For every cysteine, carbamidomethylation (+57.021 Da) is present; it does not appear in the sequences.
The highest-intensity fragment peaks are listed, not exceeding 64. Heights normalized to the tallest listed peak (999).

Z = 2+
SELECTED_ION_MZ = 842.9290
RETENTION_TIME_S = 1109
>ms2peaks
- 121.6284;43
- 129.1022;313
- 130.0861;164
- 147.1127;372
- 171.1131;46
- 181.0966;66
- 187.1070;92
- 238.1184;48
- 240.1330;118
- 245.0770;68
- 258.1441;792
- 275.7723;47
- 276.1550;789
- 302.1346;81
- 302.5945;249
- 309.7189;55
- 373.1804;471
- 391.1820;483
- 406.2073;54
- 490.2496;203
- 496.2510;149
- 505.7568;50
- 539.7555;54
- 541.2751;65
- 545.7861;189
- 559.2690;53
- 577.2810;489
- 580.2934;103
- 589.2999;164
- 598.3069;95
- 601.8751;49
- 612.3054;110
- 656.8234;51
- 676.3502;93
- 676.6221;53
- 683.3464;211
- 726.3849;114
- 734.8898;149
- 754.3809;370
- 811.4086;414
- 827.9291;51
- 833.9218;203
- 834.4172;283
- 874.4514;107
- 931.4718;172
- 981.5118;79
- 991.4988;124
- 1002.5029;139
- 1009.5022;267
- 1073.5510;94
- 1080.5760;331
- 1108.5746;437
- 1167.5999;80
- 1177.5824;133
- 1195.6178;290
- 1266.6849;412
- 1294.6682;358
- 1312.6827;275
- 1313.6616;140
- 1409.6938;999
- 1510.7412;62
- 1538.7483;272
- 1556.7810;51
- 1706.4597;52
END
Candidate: SERPAAAAGPTVSVDEK [0.99]
Formula: C70H117N21O27 | Monoisotopic mass: 1683.8428 Da | Error: +0.4 ppm | Matched intensity: 90% | Backbone bonds with an ion: 13 of 16 | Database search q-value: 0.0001 | From protein: Hyaluronan/mRNA-binding protein domain-containing protein (ASPBRDRAFT_51804, A0A1L9UWQ5) | Residues the ladder does not order: S1-E2, P4-A5, P10-T11
Fragment ions: 1409.6938 b15; 258.1441 y2-H2O; 276.1550 y2; 577.2810 y5; 391.1820 y3; 373.1804 b3; 1108.5746 b12; 811.4086 b9; 1266.6849 a14; 147.1127 y1; 754.3809 b8; 1294.6682 b14; 1080.5760 a12; 129.1022 y1-H2O; 1195.6178 b13; 834.4172 parent-NH3++; 1312.6827 y14; 1538.7483 b16; 1009.5022 b11; 683.3464 b7; 833.9218 parent-H2O++; 490.2496 y4; 545.7861 b12-H2O++; 931.4718 y9; 589.2999 b13-H2O++; 130.0861 y1-NH3; 496.2510 b11-H2O++; 734.8898 y15++; 1002.5029 y10; 1177.5824 b13-H2O; 991.4988 b11-H2O; 240.1330 internal-PAA; 726.3849 y15-NH3++; 612.3054 b6; 874.4514 y8; 598.3069 b13++; 1073.5510 y11; 676.3502 y6; 187.1070 internal-VS; 302.1346 internal-SVD; 981.5118 a11; 245.0770 internal-DE; 541.2751 b5; 1510.7412 a16; 406.2073 b9++; 559.2690 y5-H2O

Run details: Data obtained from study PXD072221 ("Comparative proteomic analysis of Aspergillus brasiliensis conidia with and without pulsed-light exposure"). This one is from Aspergillus brasiliensis CBS 101740. The sample: strain: CBS 101740; material: conidia; treatment: untreated control; dose: 0 J/cm2. The digestion used trypsin. Instrument | Q Exactive HF.